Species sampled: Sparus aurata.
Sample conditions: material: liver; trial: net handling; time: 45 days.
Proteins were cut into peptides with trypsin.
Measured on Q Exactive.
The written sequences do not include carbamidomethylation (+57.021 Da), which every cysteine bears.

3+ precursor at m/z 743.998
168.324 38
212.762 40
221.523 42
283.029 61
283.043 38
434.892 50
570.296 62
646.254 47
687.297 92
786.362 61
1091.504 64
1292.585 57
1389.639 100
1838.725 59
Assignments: 687.30 y5 | 786.36 y6 | 1091.50 y9 | 1292.59 y11 | 1389.64 y12
Match: FGLTDFCPNSGTFVSCHQR
Confidence: strong, 90%
Mods: only the fixed ones
Calculated mass: 2228.9732 Da
Share of listed intensity explained: 46%
Bond coverage: 5 of 18
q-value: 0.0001
Organism: Sparus aurata
Measured neutral mass: 2228.972 Da